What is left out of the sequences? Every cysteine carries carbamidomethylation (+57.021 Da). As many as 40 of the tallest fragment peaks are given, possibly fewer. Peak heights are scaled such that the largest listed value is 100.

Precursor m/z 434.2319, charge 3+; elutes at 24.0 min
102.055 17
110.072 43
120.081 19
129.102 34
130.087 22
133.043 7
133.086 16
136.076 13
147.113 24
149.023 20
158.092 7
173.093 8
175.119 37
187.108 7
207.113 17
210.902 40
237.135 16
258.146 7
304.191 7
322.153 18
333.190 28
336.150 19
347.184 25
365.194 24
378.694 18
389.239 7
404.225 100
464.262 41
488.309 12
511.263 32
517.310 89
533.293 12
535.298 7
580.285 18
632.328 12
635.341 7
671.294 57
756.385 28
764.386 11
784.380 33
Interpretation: AARPDCIIATGR [99%]
PTMs: only the fixed ones
Molecular formula: C53H93N19O17S
Monoisotopic mass: 1299.6718 Da
Mass error: +1.6 ppm
Bond coverage: 6 of 11
From protein: Malic enzyme (NADP) (maeB, Q0KCX7)
Location: 315-326
Species: Cupriavidus necator
Precursor neutral mass: 1299.674 Da
Fragment annotation: y1 = 175.119; y3 = 333.190; y4 = 404.225; y5 = 517.310; b5 = 511.263; b6 = 671.294; b6(2+) = 336.150; b7 = 784.380; y1-17 = 158.092; a7 = 756.385; int. AT = 173.093; imm(C(cam)) = 133.043
Likely also present: HVQVAEM[Oxidation]VIEK, 3+, precursor 433.56. Ions: y1 = 147.113; b2 = 237.135; b3 = 365.194; y3 = 389.239; b4 = 464.262; y4 = 488.309; b5 = 535.298; y5 = 635.341; y6 = 764.386

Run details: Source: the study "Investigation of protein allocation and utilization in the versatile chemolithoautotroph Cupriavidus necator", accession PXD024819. Sample origin: Cupriavidus necator H16. Sample conditions: strain: H16 (DSM 428); genome: GCA_000009285.2; material: whole cells; setting: chemostat steady state; medium: minimal medium, ammonium limitation (fructose carbon source); dilution rate: 0.25 per hour. Proteolysis: trypsin. Run on Q Exactive HF, fragmented with HCD.